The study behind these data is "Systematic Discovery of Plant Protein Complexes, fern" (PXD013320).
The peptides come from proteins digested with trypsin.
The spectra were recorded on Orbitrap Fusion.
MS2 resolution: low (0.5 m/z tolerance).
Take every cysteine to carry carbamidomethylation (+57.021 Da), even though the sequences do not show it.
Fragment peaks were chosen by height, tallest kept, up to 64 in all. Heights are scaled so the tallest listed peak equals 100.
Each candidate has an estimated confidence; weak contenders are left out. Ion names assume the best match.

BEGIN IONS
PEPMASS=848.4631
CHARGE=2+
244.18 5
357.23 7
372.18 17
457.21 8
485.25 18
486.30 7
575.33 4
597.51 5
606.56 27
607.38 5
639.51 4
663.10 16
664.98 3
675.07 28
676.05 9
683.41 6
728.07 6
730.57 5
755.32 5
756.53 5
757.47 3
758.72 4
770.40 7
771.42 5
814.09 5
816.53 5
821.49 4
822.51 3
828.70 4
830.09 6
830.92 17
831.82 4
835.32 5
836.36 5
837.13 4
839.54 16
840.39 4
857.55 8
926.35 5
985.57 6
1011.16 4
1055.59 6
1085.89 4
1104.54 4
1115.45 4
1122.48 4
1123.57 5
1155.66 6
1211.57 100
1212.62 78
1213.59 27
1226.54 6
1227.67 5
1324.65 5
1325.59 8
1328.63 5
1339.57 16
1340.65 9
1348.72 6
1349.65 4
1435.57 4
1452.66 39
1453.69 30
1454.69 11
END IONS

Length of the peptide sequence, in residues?
Residues: 16.

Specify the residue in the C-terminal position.
K, lysine.

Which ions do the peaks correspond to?
* 244.18 = y2 +PK
* 357.23 = y3 +L
* 770.40 = y8
* 857.55 = y9 +S
* 985.57 = y10 +Q
* 1211.57 = y12 +PE
* 606.56 = y12++
* 1324.65 = y13 +L
* 663.10 = y13++
* 372.18 = b3 +LEE
* 485.25 = b4 +L
* 926.35 = b8
* 1226.54 = b12
* 1339.57 = b13 +L
* 1452.66 = b14 +L
* 821.49 = b7-H2O
* 457.21 = a4
* 486.30 = b4 M+1
* 1212.62 = y12 M+1
* 1227.67 = b12 M+1
* 1340.65 = b13 M+1

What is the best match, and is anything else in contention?
LEELPEQSSGGVLLPK, 99%

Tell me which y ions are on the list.
y2, y3, y8, y9, y10, y12 and y13.